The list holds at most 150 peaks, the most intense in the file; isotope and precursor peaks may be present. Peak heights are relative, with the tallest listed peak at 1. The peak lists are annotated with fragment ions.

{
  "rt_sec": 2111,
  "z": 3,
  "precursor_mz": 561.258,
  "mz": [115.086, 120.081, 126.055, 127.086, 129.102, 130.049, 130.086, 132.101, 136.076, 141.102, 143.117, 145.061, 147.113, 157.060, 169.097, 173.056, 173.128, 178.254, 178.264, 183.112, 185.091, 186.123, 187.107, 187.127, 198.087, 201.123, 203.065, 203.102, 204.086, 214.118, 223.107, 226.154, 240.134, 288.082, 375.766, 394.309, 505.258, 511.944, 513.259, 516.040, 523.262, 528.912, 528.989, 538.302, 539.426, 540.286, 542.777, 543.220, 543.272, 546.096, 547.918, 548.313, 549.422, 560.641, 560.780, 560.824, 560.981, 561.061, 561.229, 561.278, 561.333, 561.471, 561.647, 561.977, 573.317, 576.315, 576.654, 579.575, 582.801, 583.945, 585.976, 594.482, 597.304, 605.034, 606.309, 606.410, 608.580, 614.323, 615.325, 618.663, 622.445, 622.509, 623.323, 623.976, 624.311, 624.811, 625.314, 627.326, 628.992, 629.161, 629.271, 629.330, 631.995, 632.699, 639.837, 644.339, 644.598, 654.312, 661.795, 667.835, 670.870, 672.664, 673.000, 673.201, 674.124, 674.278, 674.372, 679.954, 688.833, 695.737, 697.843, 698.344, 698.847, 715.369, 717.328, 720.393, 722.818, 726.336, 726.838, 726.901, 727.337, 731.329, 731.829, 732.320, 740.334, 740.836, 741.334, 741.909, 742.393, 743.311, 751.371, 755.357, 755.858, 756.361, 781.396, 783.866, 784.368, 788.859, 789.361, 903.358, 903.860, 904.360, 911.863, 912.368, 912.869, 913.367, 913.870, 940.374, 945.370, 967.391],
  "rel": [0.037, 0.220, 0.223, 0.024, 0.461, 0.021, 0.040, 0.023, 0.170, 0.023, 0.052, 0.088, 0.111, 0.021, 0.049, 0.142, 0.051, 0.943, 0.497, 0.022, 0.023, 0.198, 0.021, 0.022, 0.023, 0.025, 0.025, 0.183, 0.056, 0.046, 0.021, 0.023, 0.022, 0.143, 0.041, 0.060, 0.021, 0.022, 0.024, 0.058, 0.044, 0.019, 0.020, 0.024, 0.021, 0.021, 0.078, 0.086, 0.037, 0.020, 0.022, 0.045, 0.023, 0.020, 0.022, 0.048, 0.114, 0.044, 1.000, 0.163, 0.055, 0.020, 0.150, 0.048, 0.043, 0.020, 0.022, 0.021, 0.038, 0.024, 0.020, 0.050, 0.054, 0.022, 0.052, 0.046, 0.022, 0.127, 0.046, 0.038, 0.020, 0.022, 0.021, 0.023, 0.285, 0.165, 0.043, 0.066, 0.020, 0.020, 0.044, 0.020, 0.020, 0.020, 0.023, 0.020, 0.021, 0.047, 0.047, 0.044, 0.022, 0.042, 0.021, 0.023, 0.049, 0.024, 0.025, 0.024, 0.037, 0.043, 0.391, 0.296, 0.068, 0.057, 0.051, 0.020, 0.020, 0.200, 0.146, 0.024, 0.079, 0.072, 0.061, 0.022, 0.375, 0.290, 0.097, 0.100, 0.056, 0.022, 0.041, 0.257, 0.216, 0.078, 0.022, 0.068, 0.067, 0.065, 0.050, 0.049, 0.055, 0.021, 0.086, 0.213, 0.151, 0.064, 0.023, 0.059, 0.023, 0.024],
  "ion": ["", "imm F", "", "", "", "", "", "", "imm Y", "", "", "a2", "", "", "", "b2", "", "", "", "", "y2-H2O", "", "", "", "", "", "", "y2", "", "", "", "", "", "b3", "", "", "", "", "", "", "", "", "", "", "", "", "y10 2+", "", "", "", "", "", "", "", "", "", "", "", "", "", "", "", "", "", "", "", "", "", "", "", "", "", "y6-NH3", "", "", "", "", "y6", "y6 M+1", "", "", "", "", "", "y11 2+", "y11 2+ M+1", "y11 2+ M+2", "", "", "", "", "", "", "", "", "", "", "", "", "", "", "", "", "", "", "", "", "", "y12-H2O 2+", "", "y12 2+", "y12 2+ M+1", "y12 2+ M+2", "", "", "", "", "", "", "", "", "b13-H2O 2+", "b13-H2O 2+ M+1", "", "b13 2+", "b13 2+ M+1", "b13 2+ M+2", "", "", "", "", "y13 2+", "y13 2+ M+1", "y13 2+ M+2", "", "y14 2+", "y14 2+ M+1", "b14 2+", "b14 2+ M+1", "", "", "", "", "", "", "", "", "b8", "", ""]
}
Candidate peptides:
- DGDFYRADQPRSAPS [99%]
Explained intensity: 35%
Bonds covered: 9 of 14
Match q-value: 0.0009
Taxon: Homo sapiens
Precursor neutral mass: 1680.752 Da

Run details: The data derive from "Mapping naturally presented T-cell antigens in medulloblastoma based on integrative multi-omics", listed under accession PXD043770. The specimen is from Homo sapiens. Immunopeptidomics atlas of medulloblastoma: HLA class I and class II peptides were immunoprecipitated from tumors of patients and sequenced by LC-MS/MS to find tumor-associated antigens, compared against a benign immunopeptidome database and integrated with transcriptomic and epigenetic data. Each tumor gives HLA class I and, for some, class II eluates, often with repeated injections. The spectra come from peptides that were not subjected to protease digestion. Which instrument and fragmentation? Orbitrap Fusion Lumos and HCD.